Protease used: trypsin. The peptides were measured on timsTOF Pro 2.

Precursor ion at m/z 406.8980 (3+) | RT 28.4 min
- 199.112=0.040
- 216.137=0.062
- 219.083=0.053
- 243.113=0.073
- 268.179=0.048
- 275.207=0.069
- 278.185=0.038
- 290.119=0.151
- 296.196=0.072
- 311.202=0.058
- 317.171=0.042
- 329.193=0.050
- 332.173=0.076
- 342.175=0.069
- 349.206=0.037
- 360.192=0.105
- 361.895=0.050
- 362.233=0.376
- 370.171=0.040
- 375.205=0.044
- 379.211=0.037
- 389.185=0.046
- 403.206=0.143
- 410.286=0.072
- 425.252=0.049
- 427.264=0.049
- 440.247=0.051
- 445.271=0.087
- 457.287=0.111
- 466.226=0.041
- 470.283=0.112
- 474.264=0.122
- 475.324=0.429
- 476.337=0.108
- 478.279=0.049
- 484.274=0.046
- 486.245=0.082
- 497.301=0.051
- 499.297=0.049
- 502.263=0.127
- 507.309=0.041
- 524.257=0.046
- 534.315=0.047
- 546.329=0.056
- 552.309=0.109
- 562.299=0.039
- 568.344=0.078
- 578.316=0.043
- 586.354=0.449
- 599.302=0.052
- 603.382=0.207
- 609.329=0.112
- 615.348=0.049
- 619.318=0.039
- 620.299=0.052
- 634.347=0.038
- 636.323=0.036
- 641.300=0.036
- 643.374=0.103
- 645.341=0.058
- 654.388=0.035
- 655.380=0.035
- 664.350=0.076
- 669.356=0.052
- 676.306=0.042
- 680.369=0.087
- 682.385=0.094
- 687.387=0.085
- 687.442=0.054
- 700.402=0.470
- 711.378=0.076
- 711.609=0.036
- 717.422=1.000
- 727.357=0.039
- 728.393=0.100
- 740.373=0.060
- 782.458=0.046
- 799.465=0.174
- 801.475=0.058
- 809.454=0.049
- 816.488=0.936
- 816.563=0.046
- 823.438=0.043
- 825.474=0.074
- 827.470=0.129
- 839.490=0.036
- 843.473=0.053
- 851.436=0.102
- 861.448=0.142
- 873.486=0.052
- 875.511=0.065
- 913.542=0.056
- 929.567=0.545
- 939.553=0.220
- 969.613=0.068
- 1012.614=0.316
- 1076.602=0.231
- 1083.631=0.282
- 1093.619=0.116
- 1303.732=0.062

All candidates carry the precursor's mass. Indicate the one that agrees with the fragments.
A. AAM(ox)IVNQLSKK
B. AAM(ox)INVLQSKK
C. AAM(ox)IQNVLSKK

A (AAM(ox)IVNQLSKK).

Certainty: firm, 99%
Peak assignments: 275.207 is y2; 290.119 is b3; 342.175 is internal VNQ; 360.192 is internal M(ox)IV; 362.233 is y3; 375.205 is a4; 403.206 is b4; 475.324 is y4; 502.263 is b5; 552.309 is b6-64; 586.354 is y5-17; 603.382 is y5; 680.369 is b7-64; 700.402 is y6-17; 717.422 is y6; 727.357 is b7-17; 799.465 is y7-17; 816.488 is y7; 929.567 is y8; 1012.614 is y9-64; 1076.602 is y9